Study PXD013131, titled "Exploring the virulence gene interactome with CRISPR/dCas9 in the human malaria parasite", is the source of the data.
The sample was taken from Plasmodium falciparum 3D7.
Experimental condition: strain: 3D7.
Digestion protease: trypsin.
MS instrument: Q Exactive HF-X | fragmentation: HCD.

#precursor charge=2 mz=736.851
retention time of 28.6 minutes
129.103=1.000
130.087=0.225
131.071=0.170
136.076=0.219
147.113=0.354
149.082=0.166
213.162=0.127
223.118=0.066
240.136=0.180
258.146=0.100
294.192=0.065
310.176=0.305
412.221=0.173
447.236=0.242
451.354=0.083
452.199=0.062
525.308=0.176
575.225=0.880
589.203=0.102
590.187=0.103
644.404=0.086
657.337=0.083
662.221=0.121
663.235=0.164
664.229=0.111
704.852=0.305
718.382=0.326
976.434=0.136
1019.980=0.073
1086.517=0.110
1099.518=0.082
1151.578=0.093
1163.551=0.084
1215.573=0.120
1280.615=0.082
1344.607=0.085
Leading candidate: KEENSEVM(ox)SLYK (confidence 0.99)
Formula: C62H101N15O24S
Share of listed intensity explained: 47%
Backbone bonds with an ion: 6 of 11
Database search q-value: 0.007
Protein: Glutamic acid-rich protein GARP (PF3D7_0113000, Q9U0N1)
Taxon: Plasmodium falciparum
Order taken from the database: N4-V7, M8-L10
Peak labels:
129.103=1.000 <y1-H2O>
130.087=0.225 <y1-NH3>
131.071=0.170 <none>
136.076=0.219 <immonium Y>
147.113=0.354 <y1>
149.082=0.166 <none>
213.162=0.127 <none>
223.118=0.066 <none>
240.136=0.180 <b2-H2O>
258.146=0.100 <b2>
294.192=0.065 <none>
310.176=0.305 <y2>
412.221=0.173 <none>
447.236=0.242 <none>
451.354=0.083 <none>
452.199=0.062 <none>
525.308=0.176 <none>
575.225=0.880 <none>
589.203=0.102 <none>
590.187=0.103 <none>
644.404=0.086 <none>
657.337=0.083 <y5>
662.221=0.121 <none>
663.235=0.164 <none>
664.229=0.111 <none>
704.852=0.305 <p-CH4SO++>
718.382=0.326 <none>
976.434=0.136 <none>
1019.980=0.073 <none>
1086.517=0.110 <y9>
1099.518=0.082 <none>
1151.578=0.093 <none>
1163.551=0.084 <b10>
1215.573=0.120 <y10>
1280.615=0.082 <y11-CH4SO>
1344.607=0.085 <y11>